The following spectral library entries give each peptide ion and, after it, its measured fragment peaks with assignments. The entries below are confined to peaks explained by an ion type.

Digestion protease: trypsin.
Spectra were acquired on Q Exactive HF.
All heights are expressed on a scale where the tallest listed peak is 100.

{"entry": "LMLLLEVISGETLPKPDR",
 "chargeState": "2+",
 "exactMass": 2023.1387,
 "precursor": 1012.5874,
 "masses": [175.119,197.130,199.181,201.124,215.139,217.137,226.156,227.176,243.135,245.132,340.260,342.203,356.218,358.216,387.199,443.307,455.287,469.305,471.301,556.390,584.388,612.347,713.431,725.431,777.433,812.502,826.482,833.978,890.514,925.595,955.517,1099.575,1212.662,1311.727,1422.766,1440.775,1553.860,1666.954,1780.037],
 "heights": [25,7,13,5,6,25,5,14,9,75,19,6,12,93,29,18,7,9,43,10,11,52,23,12,5,26,22,7,8,8,11,100,87,58,7,75,52,18,6],
 "assignment": ["y1","TL-H2O internal","LL-CO internal","IS internal","TL internal","a2","PK internal","LL internal","LE internal","b2","LLL internal","LEV internal","LLE internal","b3","y3","a4","LLEV internal","LLLE internal","b4","a5","b5","y5","b6","y6","y14 2+","b7","y7","y15 2+","y16 2+","b8","y8","y10","y11","y12","y13-H2O","y13","y14","y15","y16"]}
Estimated confidence: 0.99

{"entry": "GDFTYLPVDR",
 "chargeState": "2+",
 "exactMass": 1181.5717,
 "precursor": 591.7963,
 "masses": [86.097,88.040,120.081,136.076,158.093,169.134,173.056,175.119,197.129,221.129,231.113,237.122,249.123,265.119,320.124,403.162,421.175,469.240,486.269,599.354,762.417,863.463],
 "heights": [70,5,100,24,5,8,5,38,7,8,5,7,7,6,6,10,5,9,56,29,35,16],
 "assignment": ["Imm-L/I","Imm-D","Imm-F","Imm-Y","y1-NH3","PV-CO internal","b2","y1","PV internal","FT-CO internal","FT-H2O internal","TY-CO internal","FT internal","TY internal","b3","b4-H2O","b4","y4-NH3","y4","y5","y6","y7"]}
Estimated confidence: 0.99

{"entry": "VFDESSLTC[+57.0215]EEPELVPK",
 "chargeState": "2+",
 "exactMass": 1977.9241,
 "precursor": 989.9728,
 "masses": [147.113,219.150,226.155,227.102,243.133,244.166,245.077,247.144,263.104,314.099,332.110,340.188,343.233,362.171,392.146,419.126,439.258,479.176,491.217,520.171,682.415,760.354,811.461,861.393,1100.530,1201.580,1314.656,1401.697,1488.718,1732.796],
 "heights": [15,32,14,10,6,100,18,15,11,8,9,16,16,19,9,9,12,6,7,6,32,5,5,5,15,33,8,11,9,5],
 "assignment": ["y1","a2","y2-H2O","EP internal","EL internal","y2","DE internal","b2","FD internal","DES-H2O internal","DES internal","PEL internal","y3","b3","FDE internal","C[+57.0215]EE internal","PELV internal","FDES internal","b4","TC[+57.0215]EE internal","y6","b7-H2O","y7","b8-H2O","y9","y10","y11","y12","y13","y15"]}
Estimated confidence: 0.99

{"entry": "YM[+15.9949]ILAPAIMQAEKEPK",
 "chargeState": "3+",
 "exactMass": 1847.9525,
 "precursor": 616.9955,
 "masses": [129.103,130.087,136.076,147.113,226.155,240.135,244.166,247.108,282.182,311.106,355.201,374.209,387.188,424.191,537.282,608.312,621.333,630.348,656.853,701.387,776.401,812.413,829.441,960.484,1073.566,1241.661],
 "heights": [40,10,100,22,12,16,60,17,17,56,10,8,11,19,8,10,45,10,20,22,8,11,18,28,8,17],
 "assignment": ["y1-H2O","y1-NH3","Imm-Y","y1","y2-H2O","APA internal","y2","b2-CH4SO","LAP internal","b2","y3-H2O","M[+15.9949]IL internal","EKE internal","b3","b4","b5","y11 2+","y5","y12 2+","y6","b7","y7-NH3","y7","y8","y9","y11"]}
Estimated confidence: 0.99

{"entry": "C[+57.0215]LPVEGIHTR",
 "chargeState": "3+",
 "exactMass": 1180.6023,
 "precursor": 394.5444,
 "masses": [84.045,86.097,102.056,110.072,133.043,169.134,175.119,197.129,207.117,246.128,274.123,276.168,286.139,292.170,303.503,308.172,326.173,347.686,356.692,383.194,396.201,406.226,413.227,437.216,454.751,526.310,566.309,583.333,694.364,712.375,794.415,811.443],
 "heights": [4,22,7,10,25,74,12,25,4,100,4,5,2,2,6,1,4,6,3,2,2,4,11,2,6,3,2,22,4,46,1,21],
 "assignment": ["Imm-E-H2O","Imm-L/I","Imm-E","Imm-H","a1","PV-CO internal","y1","PV internal","y3 2+","a2","b2","y2","VEG internal","y5 2+","y8 3+","GIH internal","PVE internal","y6-H2O 2+","y6 2+","PVEG internal","y3-NH3","y7 2+","y3","EGIH internal","y8 2+","y4","y5-NH3","y5","y6-H2O","y6","y7-NH3","y7"]}
Estimated confidence: 0.99

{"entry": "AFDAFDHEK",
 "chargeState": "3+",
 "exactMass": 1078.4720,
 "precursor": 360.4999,
 "masses": [84.045,84.082,88.040,102.056,110.072,120.081,129.103,130.087,147.113,159.077,187.072,191.118,219.113,225.100,235.107,239.115,253.093,258.146,263.103,267.109,276.155,334.142,338.157,373.676,382.138,400.162,413.215,431.194,471.201,510.234,528.243,529.208,657.301,675.311,746.351,861.372],
 "heights": [3,11,5,3,16,100,10,6,8,22,5,26,3,2,5,1,5,3,5,5,2,2,4,2,4,3,8,1,1,2,5,2,2,7,4,3],
 "assignment": ["Imm-E-H2O","Imm-K-NH3","Imm-D","Imm-E","Imm-H","Imm-F","y1-H2O","y1-NH3","y1","DA-CO internal","DA internal","a2","b2","DH-CO internal","FD-CO internal","HE-CO internal","DH internal","y2-H2O","FD internal","HE internal","y2","b3","y5 2+","y6 2+","DHE internal","FDH internal","y3","y7 2+","AFDH internal","y4-H2O","y4","FDHE internal","y5-H2O","y5","y6","y7"]}
Estimated confidence: 0.99